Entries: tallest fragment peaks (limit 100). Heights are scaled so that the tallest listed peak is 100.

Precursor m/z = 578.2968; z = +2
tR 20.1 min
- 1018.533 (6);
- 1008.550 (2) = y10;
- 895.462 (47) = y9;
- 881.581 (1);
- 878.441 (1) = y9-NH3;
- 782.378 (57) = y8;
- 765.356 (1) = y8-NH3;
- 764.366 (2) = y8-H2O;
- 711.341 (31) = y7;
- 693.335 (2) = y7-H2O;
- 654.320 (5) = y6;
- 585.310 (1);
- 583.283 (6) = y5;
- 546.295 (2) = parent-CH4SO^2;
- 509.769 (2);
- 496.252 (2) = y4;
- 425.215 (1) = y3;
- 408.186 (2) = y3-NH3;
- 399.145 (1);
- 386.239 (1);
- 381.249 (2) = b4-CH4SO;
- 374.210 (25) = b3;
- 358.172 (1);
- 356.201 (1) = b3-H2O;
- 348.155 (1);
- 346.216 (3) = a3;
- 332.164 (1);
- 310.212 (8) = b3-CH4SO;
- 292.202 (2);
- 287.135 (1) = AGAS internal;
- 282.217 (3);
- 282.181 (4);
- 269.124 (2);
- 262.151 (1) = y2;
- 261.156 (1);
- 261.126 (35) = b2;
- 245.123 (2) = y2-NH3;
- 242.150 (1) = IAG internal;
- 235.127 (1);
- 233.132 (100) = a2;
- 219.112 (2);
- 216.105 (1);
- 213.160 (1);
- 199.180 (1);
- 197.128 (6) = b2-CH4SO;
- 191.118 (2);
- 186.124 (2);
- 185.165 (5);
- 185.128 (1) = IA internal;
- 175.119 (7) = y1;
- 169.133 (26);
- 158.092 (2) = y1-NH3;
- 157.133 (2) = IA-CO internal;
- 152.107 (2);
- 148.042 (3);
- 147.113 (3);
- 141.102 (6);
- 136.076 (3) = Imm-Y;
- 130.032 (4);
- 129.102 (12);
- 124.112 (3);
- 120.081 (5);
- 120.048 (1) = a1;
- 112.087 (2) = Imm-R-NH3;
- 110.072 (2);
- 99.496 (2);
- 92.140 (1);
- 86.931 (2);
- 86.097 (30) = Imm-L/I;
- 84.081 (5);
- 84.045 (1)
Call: M[Oxidation]IIAGASAYSR, 99%
Elemental formula: C49H82N14O16S | Theoretical neutral mass: 1154.5754 Da | Precursor error: +3.2 ppm | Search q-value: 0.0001 | Taxon: Thermoclostridium stercorarium | Residues the ladder does not order: none

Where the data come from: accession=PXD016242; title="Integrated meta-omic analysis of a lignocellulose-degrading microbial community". Sample conditions: organism: SEM1b microbial consortium (Ruminiclostridium thermocellum, Coprothermobacter proteolyticus, Methanothermobacter thermautotrophicus and others); material: cells from culture; medium: spruce cellulose medium; time: 23 h. Proteolysis was carried out with trypsin. Fragmentation: HCD; instrument: Q Exactive.